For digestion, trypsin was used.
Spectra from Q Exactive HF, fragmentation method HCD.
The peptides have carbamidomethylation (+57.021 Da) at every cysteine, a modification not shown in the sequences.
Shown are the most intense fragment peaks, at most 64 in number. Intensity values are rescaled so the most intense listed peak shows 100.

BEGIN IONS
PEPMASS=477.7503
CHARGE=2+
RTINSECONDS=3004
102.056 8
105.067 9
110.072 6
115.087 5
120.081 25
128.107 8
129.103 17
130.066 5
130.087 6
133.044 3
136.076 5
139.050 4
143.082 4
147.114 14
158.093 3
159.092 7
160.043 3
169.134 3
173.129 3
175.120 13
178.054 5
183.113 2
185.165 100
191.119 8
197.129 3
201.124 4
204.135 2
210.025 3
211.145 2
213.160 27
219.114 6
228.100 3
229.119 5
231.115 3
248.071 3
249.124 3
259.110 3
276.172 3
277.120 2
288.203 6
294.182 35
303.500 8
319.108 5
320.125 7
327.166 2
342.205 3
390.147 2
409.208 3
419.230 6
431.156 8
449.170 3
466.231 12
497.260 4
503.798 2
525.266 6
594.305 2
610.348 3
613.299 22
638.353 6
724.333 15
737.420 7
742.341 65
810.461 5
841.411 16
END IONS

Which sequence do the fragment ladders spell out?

For the precursor at m/z 477.7503 in charge state 2+, the neutral mass is 953.486 Da.

The y ladder begins at 19.018 (water plus a proton) and is read from the C-terminus:
y1 147.114: +128.096 = K
y2 294.182: +147.068 = F
y3 409.208: +115.026 = D
y4 466.231: +57.023 = G
y5 613.299: +147.068 = F
y6 742.341: +129.042 = E
y7 841.411: +99.070 = V
Remaining mass between the last y ion and MH+: 113.08 = L/I

b series, N-terminal end first, starting from the mass of a proton (1.007):
b2 213.160: +212.153 = a gap that may be L/I + V (this step gives no order)
b3 342.205: +129.045 = E

Sequence matched: LVEFGDFK (theoretical mass 953.486 Da). Note that the steps do not separate L from I.

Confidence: 99%
Labelled peaks: 102.056 = imm E | 120.081 = imm F | 129.103 = y1-H2O | 130.087 = y1-NH3 | 147.114 = y1 | 185.165 = a2 | 201.124 = VE-CO internal | 213.160 = b2 | 229.119 = VE internal | 249.124 = EF-CO internal | 259.110 = EF-H2O internal | 276.172 = y2-H2O | 277.120 = EF internal | 294.182 = y2 | 320.125 = FGD internal | 342.205 = b3 | 409.208 = y3 | 449.170 = EFGD internal | 466.231 = y4 | 613.299 = y5 | 724.333 = y6-H2O | 742.341 = y6 | 841.411 = y7